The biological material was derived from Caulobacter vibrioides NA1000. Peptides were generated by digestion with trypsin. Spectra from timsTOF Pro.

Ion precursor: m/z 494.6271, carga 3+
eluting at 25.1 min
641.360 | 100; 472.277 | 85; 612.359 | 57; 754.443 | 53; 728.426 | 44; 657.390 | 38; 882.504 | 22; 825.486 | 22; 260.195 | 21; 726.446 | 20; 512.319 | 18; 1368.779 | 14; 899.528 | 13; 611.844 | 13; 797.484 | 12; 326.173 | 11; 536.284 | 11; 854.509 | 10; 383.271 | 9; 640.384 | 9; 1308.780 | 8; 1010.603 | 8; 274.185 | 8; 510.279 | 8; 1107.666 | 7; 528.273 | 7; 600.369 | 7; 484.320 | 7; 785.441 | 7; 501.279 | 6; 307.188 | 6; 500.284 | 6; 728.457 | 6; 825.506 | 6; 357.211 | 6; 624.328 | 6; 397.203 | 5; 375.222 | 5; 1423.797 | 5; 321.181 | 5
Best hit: LLREEIAGKPDLK, 99%
PTMs: none
Precursor mass error: -1.3 ppm
Explained intensity: 77%
Backbone bonds with an ion: 10 of 12
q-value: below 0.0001
Source protein: DUF3089 domain-containing protein (CCNA_01500, A0A0H3C6S2)
Location: 189-201
Protein's organism: Caulobacter vibrioides
Precursor neutral mass: 1480.859 Da
Fragment assignments: 260.195 y2; 375.222 y3; 472.277 y4; 600.369 y5; 657.390 y6; 728.426 y7; 1368.779 y12; 383.271 b3; 512.319 b4; 641.360 b5; 321.181 b5^2; 754.443 b6; 825.486 b7; 882.504 b8; 1010.603 b9; 1107.666 b10; 611.844 b11^2; 357.211 y3-H2O; 624.328 b5-NH3; 484.320 a4; 726.446 a6; 797.484 a7; 854.509 a8; 326.173 int PDL; 528.273 int LREE